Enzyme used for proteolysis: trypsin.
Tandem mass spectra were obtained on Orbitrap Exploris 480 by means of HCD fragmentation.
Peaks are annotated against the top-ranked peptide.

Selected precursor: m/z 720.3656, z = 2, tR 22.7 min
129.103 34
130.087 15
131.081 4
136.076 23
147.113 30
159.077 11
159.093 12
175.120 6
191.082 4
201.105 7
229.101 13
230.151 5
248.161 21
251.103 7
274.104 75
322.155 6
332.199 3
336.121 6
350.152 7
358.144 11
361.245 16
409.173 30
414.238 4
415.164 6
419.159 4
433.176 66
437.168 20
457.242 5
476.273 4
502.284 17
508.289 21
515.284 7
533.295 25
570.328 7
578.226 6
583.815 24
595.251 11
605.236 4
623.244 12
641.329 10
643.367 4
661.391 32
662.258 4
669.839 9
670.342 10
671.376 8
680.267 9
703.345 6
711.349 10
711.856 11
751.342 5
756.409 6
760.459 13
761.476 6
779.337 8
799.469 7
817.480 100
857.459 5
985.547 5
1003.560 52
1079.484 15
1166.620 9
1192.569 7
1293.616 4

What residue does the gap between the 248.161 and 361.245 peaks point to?
The gap is 113.084, which matches leucine or isoleucine (L/I), residue mass 113.084.

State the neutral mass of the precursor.
It comes to 1438.717 Da, via (m/z − 1.00728) × 2.

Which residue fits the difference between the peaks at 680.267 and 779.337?
Spacing 99.070 -> valine (V), residue mass 99.068.

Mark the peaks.
147.113 y1 +K
248.161 y2 +T
361.245 y3 +L
476.273 y4 +D
533.295 y5 +G
661.391 y6 +K
760.459 y7 +V
817.480 y8 +G
1003.560 y9 +W
502.284 y9++
1166.620 y10 +Y
583.815 y10++
641.329 y11++ +D
669.839 y12++ +G
159.077 b2 +TG
274.104 b3 +D
437.168 b4 +Y
623.244 b5 +W
680.267 b6 +G
779.337 b7 +V
1079.484 b10 +KGD
1192.569 b11 +L
1293.616 b12 +T
129.103 y1-H2O
130.087 y1-NH3
230.151 y2-H2O
515.284 y5-H2O
799.469 y8-H2O
985.547 y9-H2O
419.159 b4-H2O
605.236 b5-H2O
662.258 b6-H2O
131.081 a2
409.173 a4
595.251 a5
751.342 a7
711.856 precursor-NH3++
322.155 internal YW-CO
336.121 internal GDY
350.152 internal YW
414.238 internal KGDL
136.076 imm(Y)
159.093 imm(W)
670.342 y12++ isotope

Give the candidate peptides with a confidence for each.
TGDYWGVKGDLTK [firm]

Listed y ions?
y1, y2, y3, y4, y5, y6, y7, y8, y9, y10, y11 and y12.

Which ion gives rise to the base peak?
What appears at m/z 817.480 is y8, namely the last 8 residues (GVKGDLTK), charge 1+.

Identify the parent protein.
Putative mechanosensitive ion channel (MMP1486, Q6LX66, Methanococcus maripaludis), residues 230 to 242.

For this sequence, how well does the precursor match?
The m/z should be 720.3619 in theory, so the error is +5.1 ppm.